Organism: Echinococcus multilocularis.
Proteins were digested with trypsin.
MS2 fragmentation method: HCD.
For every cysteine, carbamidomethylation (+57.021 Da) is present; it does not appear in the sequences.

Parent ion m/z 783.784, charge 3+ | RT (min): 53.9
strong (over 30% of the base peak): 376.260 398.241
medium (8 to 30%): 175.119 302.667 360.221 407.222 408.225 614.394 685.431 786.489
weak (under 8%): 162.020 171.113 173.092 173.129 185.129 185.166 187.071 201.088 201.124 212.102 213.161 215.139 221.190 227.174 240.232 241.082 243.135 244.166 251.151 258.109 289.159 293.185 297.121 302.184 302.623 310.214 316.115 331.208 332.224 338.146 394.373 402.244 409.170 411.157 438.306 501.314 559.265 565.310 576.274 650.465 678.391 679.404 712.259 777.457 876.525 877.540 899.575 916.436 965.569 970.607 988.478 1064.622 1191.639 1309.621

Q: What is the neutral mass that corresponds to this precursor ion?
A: 2348.330 Da, which is the difference m/z − 1.00728 multiplied by 3.

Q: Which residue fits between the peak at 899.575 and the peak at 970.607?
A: Gap: 71.032 | Match: alanine (A) | Residue mass: 71.037

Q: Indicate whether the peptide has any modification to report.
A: No, nothing to report.

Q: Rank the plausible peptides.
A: {"KPLVIVAEDVEGEALTALVLNR": "99%"}

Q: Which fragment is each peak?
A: 175.119 y1, 289.159 y2, 402.244 y3, 438.306 b4, 501.314 y4, 614.394 y5, 650.465 b6, 685.431 y6, 786.489 y7, 899.575 y8, 965.569 b9, 970.607 y9, 1064.622 b10

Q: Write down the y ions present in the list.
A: y1, y2, y3, y4, y5, y6, y7, y8 and y9.

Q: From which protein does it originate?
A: Heat shock protein 60 (EmuJ_001190900, A0A068XUP7), residues 265 to 286.

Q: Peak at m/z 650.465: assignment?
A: The ion observed at m/z 650.465 is b6. It represents the first 6 residues (KPLVIV), charge 1+.